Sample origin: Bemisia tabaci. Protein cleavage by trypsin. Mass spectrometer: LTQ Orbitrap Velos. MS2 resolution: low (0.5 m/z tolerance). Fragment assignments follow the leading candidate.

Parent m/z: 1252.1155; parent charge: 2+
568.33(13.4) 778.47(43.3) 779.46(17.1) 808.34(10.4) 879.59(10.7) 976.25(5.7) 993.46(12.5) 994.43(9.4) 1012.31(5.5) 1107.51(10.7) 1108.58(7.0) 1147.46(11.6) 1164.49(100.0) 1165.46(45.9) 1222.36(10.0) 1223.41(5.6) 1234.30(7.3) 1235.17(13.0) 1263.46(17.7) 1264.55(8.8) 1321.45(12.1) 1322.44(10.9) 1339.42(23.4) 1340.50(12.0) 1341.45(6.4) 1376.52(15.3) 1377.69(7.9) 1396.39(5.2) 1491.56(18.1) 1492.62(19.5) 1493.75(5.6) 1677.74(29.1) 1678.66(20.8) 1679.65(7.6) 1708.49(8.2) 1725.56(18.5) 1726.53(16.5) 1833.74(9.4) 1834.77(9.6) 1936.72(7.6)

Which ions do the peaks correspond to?
y4 568.33
y6 778.47
y7 879.59
y8 993.46
y9 1107.51
y10 1164.49
y11 1263.46
y12 1376.52
y13 1491.56
y14 1677.74
y16 1833.74
b8 1012.31
b11 1339.42
b12 1396.39
b15 1725.56
y8-NH3 976.25
y10-NH3 1147.46
b7-H2O 808.34
b10-H2O 1222.36
b11-H2O 1321.45
b13-H2O 1492.62
b15-NH3 1708.49
y6 isotope 779.46
y9 isotope 1108.58
y10 isotope 1165.46
b10-H2O isotope 1223.41
y11 isotope 1264.55
b11-H2O isotope 1322.44
b11 isotope 1340.50
y12 isotope 1377.69
b13-H2O isotope 1493.75
y14 isotope 1678.66
b15 isotope 1726.53
y16 isotope 1834.77

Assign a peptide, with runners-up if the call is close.
FYTEEGVWDLVGNNTPIFFVR
Match probability: 99%